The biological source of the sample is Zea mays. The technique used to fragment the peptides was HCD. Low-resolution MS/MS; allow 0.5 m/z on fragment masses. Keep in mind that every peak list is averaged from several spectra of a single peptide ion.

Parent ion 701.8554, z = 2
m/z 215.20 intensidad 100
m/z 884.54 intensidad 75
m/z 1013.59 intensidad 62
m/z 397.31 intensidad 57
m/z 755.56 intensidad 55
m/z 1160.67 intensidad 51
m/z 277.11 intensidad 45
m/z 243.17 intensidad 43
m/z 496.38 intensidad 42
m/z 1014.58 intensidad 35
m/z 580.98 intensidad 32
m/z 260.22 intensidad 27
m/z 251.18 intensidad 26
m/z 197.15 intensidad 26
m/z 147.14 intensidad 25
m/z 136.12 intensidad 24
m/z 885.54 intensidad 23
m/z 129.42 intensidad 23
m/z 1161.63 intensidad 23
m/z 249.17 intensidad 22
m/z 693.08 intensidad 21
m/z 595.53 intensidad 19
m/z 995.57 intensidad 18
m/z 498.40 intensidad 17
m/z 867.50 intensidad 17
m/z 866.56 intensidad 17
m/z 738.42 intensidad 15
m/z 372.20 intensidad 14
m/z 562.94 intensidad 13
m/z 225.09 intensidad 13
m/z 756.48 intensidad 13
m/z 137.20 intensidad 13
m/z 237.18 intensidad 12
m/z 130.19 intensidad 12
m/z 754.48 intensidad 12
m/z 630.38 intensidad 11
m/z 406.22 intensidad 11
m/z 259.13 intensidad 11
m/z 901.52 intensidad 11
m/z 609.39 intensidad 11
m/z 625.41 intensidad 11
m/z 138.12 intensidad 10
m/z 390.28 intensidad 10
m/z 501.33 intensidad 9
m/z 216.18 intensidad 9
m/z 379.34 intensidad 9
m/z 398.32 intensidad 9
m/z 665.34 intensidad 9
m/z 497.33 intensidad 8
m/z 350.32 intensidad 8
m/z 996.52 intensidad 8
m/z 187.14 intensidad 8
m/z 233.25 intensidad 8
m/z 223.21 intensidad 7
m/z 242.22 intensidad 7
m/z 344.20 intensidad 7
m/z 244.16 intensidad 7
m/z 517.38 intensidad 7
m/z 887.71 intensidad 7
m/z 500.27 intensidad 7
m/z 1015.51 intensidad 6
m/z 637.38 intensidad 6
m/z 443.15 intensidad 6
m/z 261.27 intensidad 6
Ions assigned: y1 = 147.14; y2 = 260.22; y3 = 397.31; y4 = 496.38; y5 = 595.53; y6 = 755.56; y7 = 884.54; y7²⁺ = 443.15; y8 = 1013.59; y9 = 1160.67; y9²⁺ = 580.98; y10²⁺ = 637.38; b2 = 243.17; b3 = 390.28; y2-H2O = 242.22; y3-H2O = 379.34; y6-NH3 = 738.42; y7-H2O = 866.56; y7-NH3 = 867.50; y8-H2O = 995.57; b2-H2O = 225.09; b3-H2O = 372.20; b4-H2O = 501.33; b5-H2O = 630.38; a2 = 215.20; precursor-H2O²⁺ = 693.08; y3 M+1 = 398.32; y4 M+1 = 497.33; y6 M+1 = 756.48; y7 M+1 = 885.54; y8 M+1 = 1014.58; y9 M+1 = 1161.63
Candidate sequences:
1. ELFEEC(cam)VVHLK (prob. 0.99)
Formula: C63H99N15O19S
Explained intensity: 68%
Order not fixed by the main ion series: none